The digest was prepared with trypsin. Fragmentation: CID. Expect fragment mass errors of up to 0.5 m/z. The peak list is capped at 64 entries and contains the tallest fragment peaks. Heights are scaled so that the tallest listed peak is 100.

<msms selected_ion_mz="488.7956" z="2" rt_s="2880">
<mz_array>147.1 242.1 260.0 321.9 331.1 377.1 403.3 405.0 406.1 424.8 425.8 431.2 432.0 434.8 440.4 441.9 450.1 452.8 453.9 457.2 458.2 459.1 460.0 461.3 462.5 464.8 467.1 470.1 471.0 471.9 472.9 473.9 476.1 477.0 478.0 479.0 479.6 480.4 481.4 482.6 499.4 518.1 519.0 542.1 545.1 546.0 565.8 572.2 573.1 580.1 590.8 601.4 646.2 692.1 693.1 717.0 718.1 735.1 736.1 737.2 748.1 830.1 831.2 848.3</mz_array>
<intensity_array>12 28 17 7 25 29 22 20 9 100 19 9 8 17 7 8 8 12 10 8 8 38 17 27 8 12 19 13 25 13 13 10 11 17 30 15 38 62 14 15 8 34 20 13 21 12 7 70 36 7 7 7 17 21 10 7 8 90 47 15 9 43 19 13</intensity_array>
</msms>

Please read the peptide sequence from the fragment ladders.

For precursor m/z 488.7956 and charge 2+: neutral mass 975.577 Da.

y ions: C-terminus first, starting mass water plus a proton (19.018):
y1 147.1: +128.1 = K/Q
y2 260.0: +112.9 = L/I
y3 331.1: +71.1 = A
y4 459.1: +128.0 = K/Q
y5 572.2: +113.1 = L/I
y6 735.1: +162.9 = Y
y7 848.3: +113.2 = L/I
Last y ion to MH+: 128.3 = possibly K/Q, or A + G (order not shown)

From the N-terminus, the b series, with one proton (1.007) as its origin:
b ion 405.0: +404.0 = a stretch of undetermined residues
b ion 518.1: +113.1 = L/I
b ion 646.2: +128.1 = K/Q
Last b ion to MH+ minus water: 312.4 = possibly R + R

These steps get as far as (128.3 Da)LYL(K/Q)AL(K/Q), leaving the gaps open. Leu and Ile weigh the same, so both are written L.

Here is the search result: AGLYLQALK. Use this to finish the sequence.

Gap 128.3 -> AG (128.059)
Its calculated mass is 975.575 Da, and the precursor gives 975.577.

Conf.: 99%
Identified fragments:
424.8	y_7^2
735.1	y_6
572.2	y_5
736.1	y_6 13C
459.1	y_4
479.6	p-18^2
518.1	b_5
377.1	a_4
242.1	b_3 or y_2-18
331.1	y_3
405.0	b_4
646.2	b_6
260.0	y_2
848.3	y_7
147.1	y_1